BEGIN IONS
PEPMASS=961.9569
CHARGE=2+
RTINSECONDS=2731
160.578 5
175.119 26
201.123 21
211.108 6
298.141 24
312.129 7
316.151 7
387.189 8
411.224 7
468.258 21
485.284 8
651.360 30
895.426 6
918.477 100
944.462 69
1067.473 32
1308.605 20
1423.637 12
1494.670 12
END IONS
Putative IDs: {"EVSLADLQGDEDNAYRK": "strong"}
Share of listed intensity explained: 44%
Bond coverage: 7 of 16
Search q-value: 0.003
Protein: Small ribosomal subunit protein eS1z (RPS3AA, Q9CAV0)
Organism: Arabidopsis thaliana
Measured neutral mass: 1921.899 Da
Specificity: one end was not made by the enzyme
Residues whose order the peaks leave open: E1-S3, L7-Q8, G9-D10, E11-D12, N13-K17
Fragment annotation: 1067.473 y9, 651.360 y5, 298.141 b3-H2O, 201.123 a2, 1308.605 y11, 1423.637 y12, 1494.670 y13, 387.189 int SLAD, 411.224 b4-H2O, 316.151 b3, 895.426 y7, 211.108 b2-H2O

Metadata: Biological source: Arabidopsis thaliana. Protease: trypsin. Note that the data were acquired on Q Exactive HF with HCD fragmentation.